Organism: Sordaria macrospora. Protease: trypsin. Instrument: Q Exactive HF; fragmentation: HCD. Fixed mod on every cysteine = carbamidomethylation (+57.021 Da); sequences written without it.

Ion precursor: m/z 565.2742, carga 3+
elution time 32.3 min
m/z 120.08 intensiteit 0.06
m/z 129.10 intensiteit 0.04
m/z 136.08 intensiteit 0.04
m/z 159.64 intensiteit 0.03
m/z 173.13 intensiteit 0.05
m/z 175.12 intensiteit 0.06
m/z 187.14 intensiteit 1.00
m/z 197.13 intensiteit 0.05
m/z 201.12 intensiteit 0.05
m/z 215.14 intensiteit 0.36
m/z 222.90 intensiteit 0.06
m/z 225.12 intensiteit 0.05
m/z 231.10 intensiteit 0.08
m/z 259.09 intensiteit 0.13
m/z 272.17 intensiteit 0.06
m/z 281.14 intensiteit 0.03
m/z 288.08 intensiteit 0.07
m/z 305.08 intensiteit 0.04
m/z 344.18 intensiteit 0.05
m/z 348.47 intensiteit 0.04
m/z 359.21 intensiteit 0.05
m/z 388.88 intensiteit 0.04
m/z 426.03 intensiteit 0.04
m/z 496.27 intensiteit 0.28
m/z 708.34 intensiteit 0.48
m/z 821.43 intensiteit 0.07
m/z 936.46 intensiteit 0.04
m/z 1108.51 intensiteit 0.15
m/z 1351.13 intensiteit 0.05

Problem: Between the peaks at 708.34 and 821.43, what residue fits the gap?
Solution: The two peaks differ by 113.09; this matches leucine or isoleucine (L/I), residue mass 113.08.

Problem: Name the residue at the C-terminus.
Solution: Arginine, symbol R.

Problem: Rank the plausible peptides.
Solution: TLEEIGDDLPDHSPR
ID confidence: 0.99

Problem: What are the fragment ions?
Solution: y1 175.12; y2 272.17; y3 359.21; y4 496.27; y6 708.34; y7 821.43; y8 936.46; y10 1108.51; b2 215.14; b3 344.18; b2-H2O 197.13; a2 187.14; int(EE-CO) 231.10; int(EE) 259.09; int(GDD) 288.08